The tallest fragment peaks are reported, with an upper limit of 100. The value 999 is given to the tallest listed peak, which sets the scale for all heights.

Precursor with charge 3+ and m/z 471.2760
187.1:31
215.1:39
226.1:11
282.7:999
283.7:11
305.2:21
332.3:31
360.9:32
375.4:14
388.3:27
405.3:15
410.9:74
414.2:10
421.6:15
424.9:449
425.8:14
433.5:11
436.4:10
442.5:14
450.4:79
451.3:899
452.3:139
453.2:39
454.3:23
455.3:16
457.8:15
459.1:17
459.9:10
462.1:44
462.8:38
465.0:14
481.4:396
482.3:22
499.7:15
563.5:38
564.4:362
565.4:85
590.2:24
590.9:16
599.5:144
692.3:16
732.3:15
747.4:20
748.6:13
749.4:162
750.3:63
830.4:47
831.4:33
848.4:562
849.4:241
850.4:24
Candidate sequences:
1. TIAQDYGVLK[+304.2071] (99%)
Modified residues: a TMTpro tag on K10 | Chemical formula: C58[13C]7H107N13[15N]2O19 | Calculated mass: 1410.8043 Da | Intensity explained: 86% | Protein's organism: Homo sapiens | Measured neutral mass: 1410.806 Da | Order not shown by the fragments: T1-I2, A3-Y6
Assigned peaks: 187.1 [a2] | 215.1 [b2] | 282.7 [y2^2] | 332.3 [y3^2] | 360.9 [y4^2] | 424.9 [b8^2] | 451.3 [y1] | 452.3 [y1 M+1] | 481.4 [b9^2] | 564.4 [y2] | 565.4 [y2 M+1] | 599.5 [y8^2] | 692.3 [b6] | 749.4 [b7] | 750.3 [b7 M+1] | 830.4 [b8-18] | 848.4 [b8] | 849.4 [b8 M+1]

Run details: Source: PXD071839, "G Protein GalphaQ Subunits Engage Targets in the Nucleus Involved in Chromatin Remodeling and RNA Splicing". The biological material was derived from Homo sapiens. Recorded for this sample: strain: HEK293A; material: cells; extract: streptavidin pulldown of biotinylated proteins; multiplexed conditions: Galphaq(Q209L)-TurboID, Galphaq(wild type)-TurboID, TurboID-CaaX control. Cleaved with trypsin. Mass spectrometer: Orbitrap Fusion. Fragmentation method: CID. Fragment masses are of low resolution, good to about 0.5 m/z.